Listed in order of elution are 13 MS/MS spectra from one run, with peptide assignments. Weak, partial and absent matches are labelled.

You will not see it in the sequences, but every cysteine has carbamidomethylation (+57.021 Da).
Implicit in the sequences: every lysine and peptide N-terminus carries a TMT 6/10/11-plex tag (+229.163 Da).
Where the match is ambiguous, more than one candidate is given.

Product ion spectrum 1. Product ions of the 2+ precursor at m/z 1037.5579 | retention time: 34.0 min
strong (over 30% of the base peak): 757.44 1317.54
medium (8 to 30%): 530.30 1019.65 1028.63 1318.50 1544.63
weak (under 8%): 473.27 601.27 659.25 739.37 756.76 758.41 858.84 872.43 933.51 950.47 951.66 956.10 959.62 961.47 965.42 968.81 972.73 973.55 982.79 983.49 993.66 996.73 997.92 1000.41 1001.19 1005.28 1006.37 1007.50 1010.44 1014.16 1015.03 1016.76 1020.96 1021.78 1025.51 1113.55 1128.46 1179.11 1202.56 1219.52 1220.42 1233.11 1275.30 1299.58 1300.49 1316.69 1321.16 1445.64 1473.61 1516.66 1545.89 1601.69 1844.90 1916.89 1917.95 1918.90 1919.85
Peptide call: unassigned

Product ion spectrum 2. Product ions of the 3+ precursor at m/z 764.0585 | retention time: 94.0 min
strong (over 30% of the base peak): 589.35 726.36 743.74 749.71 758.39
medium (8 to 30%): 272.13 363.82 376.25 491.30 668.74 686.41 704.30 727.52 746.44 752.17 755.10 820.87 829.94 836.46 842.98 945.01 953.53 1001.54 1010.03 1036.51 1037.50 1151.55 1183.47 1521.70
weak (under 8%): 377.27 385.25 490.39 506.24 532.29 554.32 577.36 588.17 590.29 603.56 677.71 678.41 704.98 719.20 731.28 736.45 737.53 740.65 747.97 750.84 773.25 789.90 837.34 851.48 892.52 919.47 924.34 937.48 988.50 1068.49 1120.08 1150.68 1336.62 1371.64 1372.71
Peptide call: YLATASTMDH(ox)AR(cit)HGFLPR
Assignment confidence: fair
Close rivals: YLATASTM(ox)DHAR(cit)HGFLPR - speculative
Assigned peaks (top candidate): 749.71 b5, 726.36 y6, 758.39 p-H2O+++, 589.35 y5, 704.30 b11++, 1010.03 b16++, 363.82 y6++, 727.52 y6 13C, 953.53 b15++, 272.13 y2, 836.46 b6, 1183.47 b9, 678.41 b4, 385.25 y3, 1068.49 b8, 750.84 b5 13C, 919.47 b7-H2O, 577.36 b3, 1336.62 b10, 590.29 y5 13C, 506.24 b2, 532.29 y4, 554.32 y9++, 851.48 b13++

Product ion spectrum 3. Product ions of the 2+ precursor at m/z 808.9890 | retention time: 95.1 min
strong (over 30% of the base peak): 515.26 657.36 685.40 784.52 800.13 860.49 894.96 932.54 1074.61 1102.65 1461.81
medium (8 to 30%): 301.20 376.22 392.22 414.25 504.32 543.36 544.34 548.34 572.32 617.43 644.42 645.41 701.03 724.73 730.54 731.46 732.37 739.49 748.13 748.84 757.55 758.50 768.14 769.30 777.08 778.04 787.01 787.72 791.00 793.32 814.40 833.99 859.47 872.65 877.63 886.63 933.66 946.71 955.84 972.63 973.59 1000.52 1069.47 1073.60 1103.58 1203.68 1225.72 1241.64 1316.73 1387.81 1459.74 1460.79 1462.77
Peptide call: ALETIGAN(deam)LQK
Assignment confidence: fair
Assigned peaks: 515.26 a3, 800.13 p-H2O++, 860.49 y6, 1074.61 y8, 543.36 b3, 376.22 y1, 1203.68 y9, 757.55 b5, 1241.64 b10, 644.42 b4, 973.59 y7, 1316.73 y10, 1000.52 b8, 301.20 b1, 414.25 b2, 544.34 b3 13C, 814.40 b6, 617.43 y3, 739.49 b5-H2O, 504.32 y2

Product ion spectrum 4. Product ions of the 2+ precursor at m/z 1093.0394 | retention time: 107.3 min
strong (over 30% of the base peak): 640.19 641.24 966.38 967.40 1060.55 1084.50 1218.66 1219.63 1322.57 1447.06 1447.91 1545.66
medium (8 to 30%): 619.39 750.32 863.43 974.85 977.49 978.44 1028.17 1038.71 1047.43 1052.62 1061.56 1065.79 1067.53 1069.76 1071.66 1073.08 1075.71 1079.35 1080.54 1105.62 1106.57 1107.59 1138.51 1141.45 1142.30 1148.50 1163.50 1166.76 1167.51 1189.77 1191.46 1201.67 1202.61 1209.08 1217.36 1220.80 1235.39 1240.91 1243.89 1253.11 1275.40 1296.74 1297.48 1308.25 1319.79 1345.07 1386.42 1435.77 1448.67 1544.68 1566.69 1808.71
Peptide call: FNQMLNQ(deam)IPNDYQSSR
Assignment confidence: speculative
Close rivals: FNQMLN(deam)QIPNDYQSSR - speculative; FNQMLNQIPNDYQ(deam)SSR - speculative; FNQMLNQIPN(deam)DYQSSR - speculative
Assigned peaks (top candidate): 966.38 y8, 1219.63 b8, 967.40 y8 13C, 1545.66 b11, 640.19 y5, 1322.57 y11, 1106.57 b7, 1220.80 b8 13C, 977.49 b6, 1566.69 y13, 1191.46 y10-NH3, 1079.35 y9, 750.32 b4, 1201.67 b8-H2O, 1435.77 y12, 619.39 b3, 1107.59 b7 13C, 863.43 b5, 978.44 b6 13C, 1808.71 y15

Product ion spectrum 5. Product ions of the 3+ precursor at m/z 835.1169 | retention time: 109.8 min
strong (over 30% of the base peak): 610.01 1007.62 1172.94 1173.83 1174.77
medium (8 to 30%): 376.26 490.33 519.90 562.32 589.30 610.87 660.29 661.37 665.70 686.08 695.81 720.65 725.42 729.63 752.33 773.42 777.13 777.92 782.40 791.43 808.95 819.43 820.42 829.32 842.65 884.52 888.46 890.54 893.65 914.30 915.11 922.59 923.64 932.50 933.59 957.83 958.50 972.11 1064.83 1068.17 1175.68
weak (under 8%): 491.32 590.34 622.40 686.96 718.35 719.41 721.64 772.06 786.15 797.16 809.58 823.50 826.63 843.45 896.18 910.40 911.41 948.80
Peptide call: SGGGGDIHQ(deam)GFQSLLTEVNK
Assignment confidence: tentative
Close rivals: SGGGGDIHQGFQ(deam)SLLTEVNK - speculative; SGGGGDIHQGFQSLLTEVNK isolated at M+1 - speculative
Assigned peaks (top candidate): 1007.62 b18++, 922.59 y14++, 660.29 b6, 819.43 y5, 957.83 b17++, 490.33 y2, 589.30 y3, 773.42 b7, 884.52 b16-H2O++, 661.37 b6 13C, 376.26 y1, 932.50 y6, 829.32 p-H2O+++, 893.65 b16++, 718.35 y4, 622.40 b11++, 910.40 b8

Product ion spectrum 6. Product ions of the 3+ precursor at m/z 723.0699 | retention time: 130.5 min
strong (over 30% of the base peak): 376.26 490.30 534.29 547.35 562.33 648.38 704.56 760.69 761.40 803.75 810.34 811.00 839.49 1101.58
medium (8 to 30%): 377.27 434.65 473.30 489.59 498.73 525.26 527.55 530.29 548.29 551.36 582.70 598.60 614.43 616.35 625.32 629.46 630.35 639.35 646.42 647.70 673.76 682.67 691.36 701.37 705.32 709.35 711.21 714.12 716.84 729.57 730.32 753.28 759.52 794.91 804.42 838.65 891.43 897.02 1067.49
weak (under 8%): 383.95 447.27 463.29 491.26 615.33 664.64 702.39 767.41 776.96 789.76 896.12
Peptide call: TYSWDNAQ(deam)VLLVGNK
Assignment confidence: tentative
Close rivals: TYSWDNAQVILVGNK isolated at M+1 - speculative
Assigned peaks (top candidate): 811.00 b12++, 761.40 b11++, 547.35 y3, 534.29 b7++, 839.49 b13++, 376.26 y1, 490.30 y2, 648.38 b9++, 548.29 y3 13C, 646.42 y4, 639.35 b9-H2O++, 1067.49 b7, 530.29 y3-NH3, 525.26 b7-H2O++, 701.37 y11++, 759.52 y5, 473.30 y2-NH3, 377.27 y1 13C, 491.26 y2 13C, 767.41 b4

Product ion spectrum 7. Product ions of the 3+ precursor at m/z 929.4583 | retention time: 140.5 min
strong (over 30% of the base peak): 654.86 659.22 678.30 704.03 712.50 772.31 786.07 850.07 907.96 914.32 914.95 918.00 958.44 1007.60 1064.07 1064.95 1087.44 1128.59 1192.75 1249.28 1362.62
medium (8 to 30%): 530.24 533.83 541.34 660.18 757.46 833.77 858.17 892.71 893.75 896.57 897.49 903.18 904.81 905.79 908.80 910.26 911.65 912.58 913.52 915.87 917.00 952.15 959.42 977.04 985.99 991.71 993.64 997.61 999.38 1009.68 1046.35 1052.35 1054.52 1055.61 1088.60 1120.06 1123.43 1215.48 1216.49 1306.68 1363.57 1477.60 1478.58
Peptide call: IVVHCNNNQDFQEWLEQLNR isolated at M+1
Assignment confidence: good
Modified residues: only the fixed ones | Residues whose order the peaks leave open: I1-V3, C5-N7, N8-Q9, N19-R20
Assigned peaks: 712.50 b10++, 772.31 y6, 1007.60 b14++, 1192.75 b17++, 914.32 b13++, 786.07 b11++, 958.44 y7, 659.22 y5, 850.07 b12++, 1128.59 b16++, 1087.44 y8, 1362.62 y10, 678.30 b4, 1064.07 b15++, 1249.28 b18++, 654.86 b9++, 530.24 y4, 1215.48 y9, 1363.57 y10 13C, 541.34 b3, 1478.58 y11 13C, 959.42 y7 13C, 533.83 b7++, 1477.60 y11, 1216.49 y9 13C, 1088.60 y8 13C, 660.18 y5 13C, 1054.52 y16++, 1123.43 y17++

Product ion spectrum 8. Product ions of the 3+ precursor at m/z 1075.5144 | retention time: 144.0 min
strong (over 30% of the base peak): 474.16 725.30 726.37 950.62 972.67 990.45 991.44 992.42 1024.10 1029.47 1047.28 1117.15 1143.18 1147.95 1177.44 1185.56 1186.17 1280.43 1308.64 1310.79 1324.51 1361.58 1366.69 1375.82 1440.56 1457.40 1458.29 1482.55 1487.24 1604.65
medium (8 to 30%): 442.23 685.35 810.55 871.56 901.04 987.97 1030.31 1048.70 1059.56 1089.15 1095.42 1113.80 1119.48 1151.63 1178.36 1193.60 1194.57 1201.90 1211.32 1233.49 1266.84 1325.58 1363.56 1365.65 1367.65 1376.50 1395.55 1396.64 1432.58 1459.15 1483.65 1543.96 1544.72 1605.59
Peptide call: AINQGNYGWQAGN(deam)HSAFWGMTLDEGIR isolated at M+1
Assignment confidence: good
Modified residues: deamidation on N13 | Residues whose order the peaks leave open: A1-Y7, G12-N13, G19-M20, T21-D23, G25-R27
Assigned peaks: 1024.10 b17++, 1375.82 b23++, 1366.69 b23-H2O++, 991.44 y9, 1177.44 y10, 1117.15 b18++, 1029.47 b8-H2O, 990.45 b7, 1324.51 y11, 1482.55 y13, 1361.58 b10, 992.42 y9 13C, 1440.56 b24++, 950.62 b16++, 1604.65 b13, 474.16 y4, 1395.55 y12, 685.35 a5, 810.55 y14++, 1605.59 b13 13C, 871.56 b14++, 1211.32 b20++, 1178.36 y10 13C, 1483.65 y13 13C, 1396.64 y12 13C, 1432.58 b11, 1233.49 b9, 1201.90 b20-H2O++, 1325.58 y11 13C, 1030.31 b8-H2O 13C, 1089.15 y19++

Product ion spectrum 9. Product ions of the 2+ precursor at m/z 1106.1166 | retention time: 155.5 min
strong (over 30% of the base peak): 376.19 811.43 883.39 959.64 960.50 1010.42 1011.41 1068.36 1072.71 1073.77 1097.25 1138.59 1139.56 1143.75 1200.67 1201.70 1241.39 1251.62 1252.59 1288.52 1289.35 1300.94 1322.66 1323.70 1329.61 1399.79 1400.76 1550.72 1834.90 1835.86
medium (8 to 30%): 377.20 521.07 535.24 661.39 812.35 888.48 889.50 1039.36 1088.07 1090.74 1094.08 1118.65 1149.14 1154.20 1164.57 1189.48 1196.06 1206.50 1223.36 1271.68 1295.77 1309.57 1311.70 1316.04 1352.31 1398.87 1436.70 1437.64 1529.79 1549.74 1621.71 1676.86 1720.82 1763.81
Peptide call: FASFEAQ(deam)GALANIAVDK
Assignment confidence: fair
Assigned peaks: 1835.86 b16, 1252.59 b10, 959.64 y7, 1097.25 p-H2O++, 811.43 b5, 376.19 y1, 1139.56 b9, 1550.72 b13, 1400.76 y12, 1072.71 y8, 1323.70 b11, 1200.67 y10, 1143.75 y9, 1329.61 y11, 1834.90 y16, 1068.36 b8, 960.50 y7 13C, 661.39 y4, 1437.64 b12, 1720.82 b15, 888.48 y6, 1529.79 y13, 1676.86 y14, 535.24 b3, 812.35 b5 13C, 1763.81 y15, 1621.71 b14, 1311.70 y11-H2O, 889.50 y6 13C

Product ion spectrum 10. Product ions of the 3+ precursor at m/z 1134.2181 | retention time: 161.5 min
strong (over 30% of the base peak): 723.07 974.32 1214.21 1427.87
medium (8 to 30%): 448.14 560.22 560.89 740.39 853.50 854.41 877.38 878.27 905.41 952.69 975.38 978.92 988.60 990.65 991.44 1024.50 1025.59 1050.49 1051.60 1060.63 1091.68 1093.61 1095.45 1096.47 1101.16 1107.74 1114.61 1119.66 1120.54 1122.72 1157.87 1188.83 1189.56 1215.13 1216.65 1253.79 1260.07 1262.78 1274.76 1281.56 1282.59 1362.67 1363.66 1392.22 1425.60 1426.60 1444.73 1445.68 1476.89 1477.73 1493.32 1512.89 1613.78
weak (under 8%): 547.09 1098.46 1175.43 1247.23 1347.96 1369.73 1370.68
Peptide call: WPNLIHEPLDQGN(deam)CAGSWAFSTAAVASDR
Assignment confidence: tentative
Close rivals: WPNLIHEPLDQ(deam)GNCAGSWAFSTAAVASDR - speculative; WPNLIHEPLDQGNCAGSWAFSTAAVASDR isolated at M+1 - speculative
Assigned peaks (top candidate): 723.07 b10++, 1427.87 b24++, 1493.32 y28++, 1119.66 b7, 1613.78 b28++, 1425.60 y14, 1262.78 b20++, 988.60 b15++, 1051.60 b17-H2O++, 1392.22 b23++, 1024.50 y10, 1426.60 y14 13C, 877.38 y9, 1120.54 b7 13C, 853.50 b5, 1512.89 b26++, 1274.76 y24++, 1095.45 y11, 1060.63 b17++, 1281.56 y12, 1025.59 y10 13C, 448.14 y4, 1444.73 b10 or y27++, 560.22 b7++, 1189.56 b19++, 978.92 y19++, 854.41 b5 13C, 990.65 b6, 878.27 y9 13C, 740.39 b4, 1216.65 b8, 1253.79 b20-H2O++, 547.09 y5

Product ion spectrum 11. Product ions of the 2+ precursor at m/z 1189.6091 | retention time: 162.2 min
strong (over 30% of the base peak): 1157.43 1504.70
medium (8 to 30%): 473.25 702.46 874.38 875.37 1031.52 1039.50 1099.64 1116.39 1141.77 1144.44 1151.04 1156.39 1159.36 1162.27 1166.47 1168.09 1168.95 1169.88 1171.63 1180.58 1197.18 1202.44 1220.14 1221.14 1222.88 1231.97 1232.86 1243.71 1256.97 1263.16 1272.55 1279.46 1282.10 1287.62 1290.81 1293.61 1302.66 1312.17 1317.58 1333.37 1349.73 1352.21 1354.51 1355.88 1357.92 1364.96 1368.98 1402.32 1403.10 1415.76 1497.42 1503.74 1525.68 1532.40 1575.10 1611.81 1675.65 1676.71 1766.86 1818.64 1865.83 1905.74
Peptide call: APDVFDWGSSGPLCVSPK isolated at M+1
Assignment confidence: speculative
Assigned peaks: 874.38 b6, 1503.74 y12, 1317.58 y11, 1099.64 b8-H2O, 473.25 y2

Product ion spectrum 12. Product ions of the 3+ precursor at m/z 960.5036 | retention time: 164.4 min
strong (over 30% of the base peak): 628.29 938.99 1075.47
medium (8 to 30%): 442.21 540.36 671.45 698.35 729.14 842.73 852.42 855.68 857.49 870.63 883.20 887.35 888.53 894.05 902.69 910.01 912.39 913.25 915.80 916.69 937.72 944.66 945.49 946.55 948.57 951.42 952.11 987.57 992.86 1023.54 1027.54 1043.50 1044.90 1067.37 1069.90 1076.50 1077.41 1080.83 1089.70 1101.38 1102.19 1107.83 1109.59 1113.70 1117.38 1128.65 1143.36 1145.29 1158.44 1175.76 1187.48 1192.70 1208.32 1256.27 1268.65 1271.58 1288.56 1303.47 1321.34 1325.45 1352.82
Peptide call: LVSVPYVGGNM(ox)EVNVYGAIMHEVR isolated at M+1
Assignment confidence: firm
Modified residues: oxidation on M11 | Residues whose order the peaks leave open: P5-V7, G8-V13, N14-V15, G17-M20, H21-V23
Assigned peaks: 1075.47 y9, 628.29 b4, 1076.50 y9 13C, 987.57 b7, 912.39 y8, 902.69 b15++, 946.55 y17++, 1175.76 y21++, 1288.56 y11, 1268.65 y23++, 540.36 y4, 442.21 b2, 1352.82 b23++, 1271.58 y11-NH3

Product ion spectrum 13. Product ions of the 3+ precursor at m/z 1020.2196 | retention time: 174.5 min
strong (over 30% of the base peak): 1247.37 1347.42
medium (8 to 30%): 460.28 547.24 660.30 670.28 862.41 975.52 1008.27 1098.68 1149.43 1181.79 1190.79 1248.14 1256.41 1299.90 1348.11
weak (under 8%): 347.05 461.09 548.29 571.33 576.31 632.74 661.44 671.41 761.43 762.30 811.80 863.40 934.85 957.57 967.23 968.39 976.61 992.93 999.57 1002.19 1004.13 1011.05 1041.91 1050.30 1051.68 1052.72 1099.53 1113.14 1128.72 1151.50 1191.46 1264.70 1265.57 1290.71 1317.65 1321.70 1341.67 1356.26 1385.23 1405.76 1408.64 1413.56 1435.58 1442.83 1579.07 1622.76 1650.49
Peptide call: QNVVPTVLALGSDVDMDVLTTLSLGDR isolated at M+1
Assignment confidence: tentative
Assigned peaks: 1247.37 b22-H2O++, 1347.42 b24-H2O++, 1299.90 b23++, 1190.79 b21-H2O++, 1098.68 b19++, 547.24 y5, 670.28 b4, 862.41 y8, 975.52 y9, 460.28 y4, 1149.43 b20++, 1256.41 b22++, 660.30 y6, 1290.71 b23-H2O++, 761.43 y7, 1356.26 b24++, 1264.70 b10, 1041.91 b18++, 347.05 y3, 1265.57 b10 13C, 1321.70 b11, 548.29 y5 13C, 957.57 y9-H2O, 1622.76 b14, 571.33 b3, 661.44 y6 13C, 1341.67 y26-H2O++, 1435.58 y13, 671.41 b4 13C, 863.40 y8 13C, 976.61 y9 13C, 1408.64 b12, 461.09 y4 13C

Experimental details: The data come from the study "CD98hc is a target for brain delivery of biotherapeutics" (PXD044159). Sample organism: Homo sapiens. Cleavage enzyme: trypsin. Note that the data were acquired on Orbitrap Fusion with CID fragmentation. Fragment masses are of low resolution, good to about 0.5 m/z.